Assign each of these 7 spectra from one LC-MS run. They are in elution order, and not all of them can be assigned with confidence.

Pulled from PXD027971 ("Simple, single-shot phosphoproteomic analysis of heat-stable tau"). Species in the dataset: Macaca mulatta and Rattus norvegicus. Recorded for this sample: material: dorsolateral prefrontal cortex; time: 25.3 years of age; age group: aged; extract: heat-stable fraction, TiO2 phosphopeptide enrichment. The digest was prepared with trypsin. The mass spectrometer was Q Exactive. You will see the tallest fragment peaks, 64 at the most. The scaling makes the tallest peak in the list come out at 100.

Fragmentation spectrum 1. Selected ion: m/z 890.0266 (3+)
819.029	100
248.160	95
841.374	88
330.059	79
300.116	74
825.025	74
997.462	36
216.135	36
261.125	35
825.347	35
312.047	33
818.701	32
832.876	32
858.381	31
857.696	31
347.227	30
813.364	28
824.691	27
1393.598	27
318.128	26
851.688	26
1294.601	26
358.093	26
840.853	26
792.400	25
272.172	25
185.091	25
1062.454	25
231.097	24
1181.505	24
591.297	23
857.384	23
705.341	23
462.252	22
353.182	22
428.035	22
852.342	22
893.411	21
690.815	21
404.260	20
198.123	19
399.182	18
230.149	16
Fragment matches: 248.160 y2, 347.227 y3, 462.252 y4, 591.297 y5, 705.341 y6, 893.411 y8, 231.097 b2, 318.128 b3, 230.149 y2-18, 300.116 b3-18, 399.182 b4-18, 858.381 b8-98
Candidate: ETSVS[Phospho]KEDT[Phospho]DHEEKTSNEDVTK 35%; or ETSVS[Phospho]KEDTDHEEKT[Phospho]SNEDVTK 10%; or ETSVS[Phospho]KEDTDHEEKTS[Phospho]NEDVTK 10%; or ETSVSKEDTDHEEKT[Phospho]S[Phospho]NEDVTK 10%; or none of these 35%
The peaks do not settle the modification site.
Precursor neutral mass: 2667.058 Da

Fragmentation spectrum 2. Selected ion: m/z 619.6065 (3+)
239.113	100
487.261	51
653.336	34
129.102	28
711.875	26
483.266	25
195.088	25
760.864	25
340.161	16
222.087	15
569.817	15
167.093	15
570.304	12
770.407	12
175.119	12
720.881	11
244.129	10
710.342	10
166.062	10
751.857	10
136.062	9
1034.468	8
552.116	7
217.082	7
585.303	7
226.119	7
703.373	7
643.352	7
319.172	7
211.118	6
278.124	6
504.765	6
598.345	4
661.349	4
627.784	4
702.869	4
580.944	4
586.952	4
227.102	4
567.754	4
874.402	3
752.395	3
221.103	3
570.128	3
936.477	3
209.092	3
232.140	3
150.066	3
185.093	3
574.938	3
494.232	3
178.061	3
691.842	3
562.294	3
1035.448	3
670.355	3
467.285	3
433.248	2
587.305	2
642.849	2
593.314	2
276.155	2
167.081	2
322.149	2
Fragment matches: 175.119 y1, 232.140 y2, 319.172 y3, 487.261 y5, 239.113 b2, 340.161 b3, 653.336 y7-98, 567.754 y11-98^2, 710.342 y14-98^2, 760.864 y15-98^2, 221.103 b2-18, 322.149 b3-18, 494.232 b5-18, 504.765 b10-98^2, 211.118 a2, 586.952 prec-98^3
Candidate: THTTALTGRS[Phospho]PS[Phospho]PASGR 85%; or THTT[Phospho]ALTGRSPS[Phospho]PASGR 5%
The peaks do not settle the modification site.
Precursor neutral mass: 1855.798 Da

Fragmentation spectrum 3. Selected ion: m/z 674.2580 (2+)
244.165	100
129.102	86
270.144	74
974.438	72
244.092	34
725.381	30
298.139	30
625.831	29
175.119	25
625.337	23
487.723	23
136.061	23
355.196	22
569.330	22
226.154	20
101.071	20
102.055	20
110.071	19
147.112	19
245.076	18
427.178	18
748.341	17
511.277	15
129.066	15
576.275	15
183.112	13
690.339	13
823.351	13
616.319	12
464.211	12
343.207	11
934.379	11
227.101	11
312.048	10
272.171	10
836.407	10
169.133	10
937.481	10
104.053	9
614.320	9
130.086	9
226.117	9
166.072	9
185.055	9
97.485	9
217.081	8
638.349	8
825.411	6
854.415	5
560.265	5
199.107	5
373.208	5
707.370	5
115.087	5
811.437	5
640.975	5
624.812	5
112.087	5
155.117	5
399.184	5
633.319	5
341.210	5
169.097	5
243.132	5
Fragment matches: 147.112 y1, 244.165 y2, 373.208 y3, 569.330 y5, 823.351 y7, 129.102 y1-18, 130.086 y1-17, 226.154 y2-18, 355.196 y3-18, 638.349 y6-98, 725.381 y7-98, 854.415 y8-98, 185.055 b2-98, 298.139 b3-98, 427.178 b4-98, 102.055 immonium E
Candidate: DS[Phospho]LESS[Phospho]PVEPK 95%
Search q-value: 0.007
Precursor neutral mass: 1346.501 Da

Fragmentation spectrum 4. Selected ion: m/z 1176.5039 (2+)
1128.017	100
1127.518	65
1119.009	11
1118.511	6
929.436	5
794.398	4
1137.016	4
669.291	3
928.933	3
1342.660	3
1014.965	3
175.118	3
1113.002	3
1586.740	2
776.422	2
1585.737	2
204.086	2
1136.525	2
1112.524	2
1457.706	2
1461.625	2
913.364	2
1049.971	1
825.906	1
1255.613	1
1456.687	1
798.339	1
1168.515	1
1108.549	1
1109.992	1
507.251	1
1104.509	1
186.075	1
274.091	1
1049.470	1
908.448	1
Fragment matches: 175.118 y1, 507.251 y5, 794.398 y8, 908.448 y9, 1108.549 y11, 1255.613 y12, 1342.660 y13, 1456.687 y14, 1585.737 y15, 928.933 y17^2, 1014.965 y19^2, 1049.470 y20-98^2, 669.291 b7-98, 798.339 b8-98, 1127.518 prec-98^2, 929.436 y17^2 13C, 1049.971 y20-98^2 13C, 1128.017 prec-98^2 13C, 1586.740 y15 13C
Candidate: GVS[Phospho]GDRDENSFSLNSSLSSSAR 99%
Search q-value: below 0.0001
Precursor neutral mass: 2350.993 Da

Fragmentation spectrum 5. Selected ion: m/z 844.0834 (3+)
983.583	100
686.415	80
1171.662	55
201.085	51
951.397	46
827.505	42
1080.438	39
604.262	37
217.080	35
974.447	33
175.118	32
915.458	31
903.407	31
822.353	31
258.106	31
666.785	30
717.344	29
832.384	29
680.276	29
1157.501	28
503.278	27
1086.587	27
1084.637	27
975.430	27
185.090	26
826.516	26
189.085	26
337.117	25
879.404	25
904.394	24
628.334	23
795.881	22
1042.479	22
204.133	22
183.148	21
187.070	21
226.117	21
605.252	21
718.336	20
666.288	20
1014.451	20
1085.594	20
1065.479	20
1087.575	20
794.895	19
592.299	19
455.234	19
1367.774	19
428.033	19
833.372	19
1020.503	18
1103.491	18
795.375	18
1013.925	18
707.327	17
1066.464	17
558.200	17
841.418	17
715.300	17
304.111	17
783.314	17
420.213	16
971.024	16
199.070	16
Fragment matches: 175.118 y1, 686.415 y6, 983.583 y9, 1084.637 y10, 1171.662 y11, 1367.774 y13, 217.080 b2, 304.111 b3, 680.276 b12^2, 971.024 y18-98^2, 199.070 b2-18, 189.085 a2
Candidate: SESSTPNHRS[Phospho]PVSTPSLPISLTR 75%; or SESST[Phospho]PNHRSPVSTPSLPISLTR 10%; or none of these 15%
The peaks do not settle the modification site.
Source protein: Muscular LMNA interacting protein (MLIP, F7EI76)
Residues: 695-717
Taxon: Macaca mulatta
Precursor neutral mass: 2529.228 Da

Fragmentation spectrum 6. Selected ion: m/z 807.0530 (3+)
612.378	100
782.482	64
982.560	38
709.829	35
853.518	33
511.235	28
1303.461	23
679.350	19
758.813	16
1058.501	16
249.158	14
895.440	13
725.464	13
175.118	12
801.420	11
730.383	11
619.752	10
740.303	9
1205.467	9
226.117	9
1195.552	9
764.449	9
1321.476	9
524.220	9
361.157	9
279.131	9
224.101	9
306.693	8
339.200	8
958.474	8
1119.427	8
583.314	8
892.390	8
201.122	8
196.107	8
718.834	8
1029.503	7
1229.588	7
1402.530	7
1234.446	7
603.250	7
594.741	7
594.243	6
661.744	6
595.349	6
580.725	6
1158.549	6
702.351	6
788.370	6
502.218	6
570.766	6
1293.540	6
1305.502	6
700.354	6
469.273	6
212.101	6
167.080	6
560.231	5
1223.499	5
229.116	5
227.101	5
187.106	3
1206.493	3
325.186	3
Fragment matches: 175.118 y1, 612.378 y5, 306.693 y5^2, 725.464 y6, 782.482 y7, 853.518 y8, 982.560 y9, 595.349 y5-17, 511.235 b4-17, 1119.427 b9-17, 1234.446 b10-17, 1321.476 b11-17, 187.106 internal SV, 201.122 internal VE-28, 229.116 internal VE, 339.200 internal PLQ
Candidate: QGWRPS[Phospho]SQEDSVEAGLPLQVR 45%; or QGWRPSS[Phospho]QEDSVEAGLPLQVR 40%; or none of these 15%
The peaks do not settle the modification site.
Precursor neutral mass: 2418.137 Da

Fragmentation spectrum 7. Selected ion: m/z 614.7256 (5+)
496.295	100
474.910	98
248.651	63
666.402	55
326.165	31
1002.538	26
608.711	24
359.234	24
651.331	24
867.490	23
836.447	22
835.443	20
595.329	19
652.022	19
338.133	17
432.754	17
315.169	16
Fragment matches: 359.234 y3, 496.295 y4, 248.651 y4^2, 666.402 y6, 432.754 y8^2, 651.331 b6, 326.165 b6^2, 835.443 b8, 595.329 b16^3, 836.447 b8 13C
Candidate: RAHSAQIAKPIRPGHYPASS[Phospho]PTAVHAIR 55%; or RAHSAQIAKPIRPGHY[Phospho]PASSPTAVHAIR 20%; or RAHSAQIAKPIRPGHYPAS[Phospho]SPTAVHAIR 10%
The peaks do not settle the modification site.
Precursor neutral mass: 3068.592 Da